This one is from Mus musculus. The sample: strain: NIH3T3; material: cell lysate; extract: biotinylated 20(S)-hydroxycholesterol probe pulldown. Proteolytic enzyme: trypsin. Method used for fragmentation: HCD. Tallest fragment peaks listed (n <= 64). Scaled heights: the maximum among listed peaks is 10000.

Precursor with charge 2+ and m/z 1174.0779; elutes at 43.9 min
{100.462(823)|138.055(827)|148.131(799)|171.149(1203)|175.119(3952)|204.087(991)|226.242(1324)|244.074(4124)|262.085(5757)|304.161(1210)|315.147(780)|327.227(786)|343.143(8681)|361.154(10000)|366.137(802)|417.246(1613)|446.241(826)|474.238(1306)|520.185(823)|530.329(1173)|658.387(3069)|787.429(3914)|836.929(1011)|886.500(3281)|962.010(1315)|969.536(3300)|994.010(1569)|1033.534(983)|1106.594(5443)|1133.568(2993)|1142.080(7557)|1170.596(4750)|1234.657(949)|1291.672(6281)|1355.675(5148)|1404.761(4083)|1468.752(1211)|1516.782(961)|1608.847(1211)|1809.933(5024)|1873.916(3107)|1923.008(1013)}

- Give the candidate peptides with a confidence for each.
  {"C(+57.02)TVIGGSGFLGQHM(+15.99)VEQLLER": "high, 99%"}

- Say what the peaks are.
  175.119 = y1, 304.161 = y2, 417.246 = y3, 530.329 = y4, 658.387 = y5, 787.429 = y6, 886.500 = y7, 1033.534 = y8, 1170.596 = y9, 1355.675 = y11, 1468.752 = y12, 836.929 = y14^2, 1873.916 = y17, 994.010 = y18^2, 262.085 = b2, 361.154 = b3, 474.238 = b4, 969.536 = y8-CH4SO, 1106.594 = y9-CH4SO, 1234.657 = y10-CH4SO, 1291.672 = y11-CH4SO, 1404.761 = y12-CH4SO, 1608.847 = y14-CH4SO, 1809.933 = y17-CH4SO, 1923.008 = y18-CH4SO, 962.010 = y18-CH4SO^2, 244.074 = b2-H2O, 343.143 = b3-H2O, 446.241 = a4, 1142.080 = precursor-CH4SO^2